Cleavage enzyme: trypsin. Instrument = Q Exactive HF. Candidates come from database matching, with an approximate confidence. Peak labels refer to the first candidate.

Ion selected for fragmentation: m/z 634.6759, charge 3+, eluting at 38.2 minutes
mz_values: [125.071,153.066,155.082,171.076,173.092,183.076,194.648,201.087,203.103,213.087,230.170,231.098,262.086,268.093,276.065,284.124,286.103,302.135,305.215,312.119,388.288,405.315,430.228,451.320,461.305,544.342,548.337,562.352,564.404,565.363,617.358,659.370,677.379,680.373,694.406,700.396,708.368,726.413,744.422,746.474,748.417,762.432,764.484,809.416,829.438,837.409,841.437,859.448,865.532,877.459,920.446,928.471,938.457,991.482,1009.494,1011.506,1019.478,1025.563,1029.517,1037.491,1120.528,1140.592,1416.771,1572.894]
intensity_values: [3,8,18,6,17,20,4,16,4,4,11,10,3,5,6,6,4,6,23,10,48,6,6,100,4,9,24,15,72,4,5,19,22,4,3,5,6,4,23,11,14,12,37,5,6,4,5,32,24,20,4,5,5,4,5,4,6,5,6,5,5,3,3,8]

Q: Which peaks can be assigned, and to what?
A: 451.320 is y1 +K(+304.21), 564.404 is y2 +L, 764.484 is y4 +EA, 865.532 is y5 +T, 1025.563 is y6 +C(+57.02), 1140.592 is y7 +D, 1572.894 is y8 +K(+304.21), 201.087 is b2 +EA, 762.432 is b4 +EK(+304.21), 877.459 is b5 +D, 1037.491 is b6 +C(+57.02), 746.474 is y4-H2O, 183.076 is b2-H2O, 312.119 is b3-H2O, 744.422 is b4-H2O, 859.448 is b5-H2O, 430.228 is b5-H2O++, 1019.478 is b6-H2O, 1120.528 is b7-H2O, 173.092 is a2, 302.135 is a3, 1009.494 is a6, 203.103 is internal TE-CO, 213.087 is internal TE-H2O, 231.098 is internal TE, 262.086 is internal C(+57.02)T, 276.065 is internal DC(+57.02), 544.342 is internal EK(+304.21)-H2O, 548.337 is internal K(+304.21)D, 562.352 is internal EK(+304.21), 659.370 is internal EK(+304.21)D-H2O, 677.379 is internal EK(+304.21)D, 708.368 is internal K(+304.21)DC(+57.02), 748.417 is internal AEK(+304.21)D, 809.416 is internal K(+304.21)DC(+57.02)T, 837.409 is internal EK(+304.21)DC(+57.02), 305.215 is tag ion

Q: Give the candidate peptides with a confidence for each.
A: EAEK(+304.21)DC(+57.02)TEALK(+304.21), 99%

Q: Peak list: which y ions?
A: y1, y2, y4, y5, y6, y7 and y8.

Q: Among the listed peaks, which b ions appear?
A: b2, b4, b5 and b6.

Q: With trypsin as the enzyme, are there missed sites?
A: The number of missed sites is 1: after K4.